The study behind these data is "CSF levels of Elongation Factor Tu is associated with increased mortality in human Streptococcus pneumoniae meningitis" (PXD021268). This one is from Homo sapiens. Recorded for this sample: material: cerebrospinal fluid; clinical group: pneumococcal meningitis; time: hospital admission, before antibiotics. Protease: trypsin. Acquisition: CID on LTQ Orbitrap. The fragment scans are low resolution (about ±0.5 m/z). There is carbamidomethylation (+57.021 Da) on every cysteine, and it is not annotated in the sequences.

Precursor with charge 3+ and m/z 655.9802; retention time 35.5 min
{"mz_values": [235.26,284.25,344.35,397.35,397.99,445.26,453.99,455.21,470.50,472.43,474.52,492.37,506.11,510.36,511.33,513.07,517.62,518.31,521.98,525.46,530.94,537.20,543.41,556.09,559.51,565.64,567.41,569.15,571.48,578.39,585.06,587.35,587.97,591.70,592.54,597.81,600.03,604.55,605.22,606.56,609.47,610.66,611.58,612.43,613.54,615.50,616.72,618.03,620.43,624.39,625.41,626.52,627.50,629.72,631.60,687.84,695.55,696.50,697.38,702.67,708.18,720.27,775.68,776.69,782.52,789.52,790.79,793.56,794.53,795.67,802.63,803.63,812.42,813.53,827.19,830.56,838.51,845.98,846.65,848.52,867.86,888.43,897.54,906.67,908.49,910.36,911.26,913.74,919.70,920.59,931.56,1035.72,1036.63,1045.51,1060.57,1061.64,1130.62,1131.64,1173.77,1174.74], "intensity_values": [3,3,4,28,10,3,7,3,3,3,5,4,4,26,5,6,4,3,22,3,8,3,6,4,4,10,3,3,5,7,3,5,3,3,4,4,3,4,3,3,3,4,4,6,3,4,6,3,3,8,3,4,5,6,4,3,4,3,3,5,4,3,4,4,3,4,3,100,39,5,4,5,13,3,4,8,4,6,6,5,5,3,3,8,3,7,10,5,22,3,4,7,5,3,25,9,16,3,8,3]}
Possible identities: {"KSGAQATWTELPWPHEK": "99%"}
Mods: none
Theoretical neutral mass: 1964.9745 Da
Precursor mass error: -28.3 ppm
Cleavages seen: 10 of 16
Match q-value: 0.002
Observed mass: 1964.919 Da
Annotation: y4 at 510.36 | y6 at 793.56 | y6²⁺ at 397.35 | y7 at 906.67 | y8 at 1035.72 | y14³⁺ at 565.64 | y16²⁺ at 919.70 | b4 at 344.35 | b5 at 472.43 | b6 at 543.41 | b8 at 830.56 | b9 at 931.56 | b10 at 1060.57 | b11 at 1173.77 | y4-H2O at 492.37 | b6-H2O at 525.46 | b10-H2O²⁺ at 521.98 | y4 isotope at 511.33 | y6 isotope at 794.53 | y8 isotope at 1036.63 | b10 isotope at 1061.64 | b11 isotope at 1174.74